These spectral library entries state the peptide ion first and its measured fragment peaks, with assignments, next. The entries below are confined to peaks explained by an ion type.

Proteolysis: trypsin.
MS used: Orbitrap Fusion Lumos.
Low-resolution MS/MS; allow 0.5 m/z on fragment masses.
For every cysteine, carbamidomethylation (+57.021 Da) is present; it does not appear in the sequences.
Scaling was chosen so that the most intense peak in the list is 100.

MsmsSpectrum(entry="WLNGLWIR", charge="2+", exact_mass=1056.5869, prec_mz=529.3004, peaks=[(175.15, 4, "y1"), (272.25, 23, "a2"), (288.27, 4, "y2"), (300.23, 6, "b2"), (397.26, 2, "b3-NH3"), (414.29, 3, "b3"), (454.24, 3, "b4-NH3"), (456.34, 7, "y3-H2O"), (471.42, 3, "b4"), (474.35, 8, "y3"), (567.39, 2, "b5-NH3"), (587.44, 4, "y4"), (644.45, 20, "y5"), (741.47, 7, "y6-NH3"), (758.48, 100, "y6"), (854.54, 4, "y7-NH3"), (871.54, 39, "y7")])
Certainty: confident, 99%

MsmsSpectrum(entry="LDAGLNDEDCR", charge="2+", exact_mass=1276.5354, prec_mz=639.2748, peaks=[(201.24, 6, "a2"), (229.18, 18, "b2"), (300.21, 4, "b3"), (329.31, 5, "a4"), (335.25, 20, "y2"), (339.25, 5, "b4-H2O"), (357.20, 13, "b4"), (442.35, 8, "a5"), (450.24, 9, "y3"), (461.34, 5, "y7++"), (470.34, 5, "b5"), (525.36, 7, "y9++"), (561.20, 4, "y4-H2O"), (579.26, 19, "y4"), (694.30, 29, "y5"), (791.31, 12, "y6-NH3"), (808.32, 100, "y6"), (904.42, 4, "y7-NH3"), (921.42, 29, "y7"), (961.46, 4, "y8-NH3"), (978.44, 65, "y8"), (1032.43, 4, "y9-NH3"), (1049.47, 57, "y9"), (1147.48, 8, "y10-NH3"), (1164.50, 40, "y10")])
Certainty: confident, 99%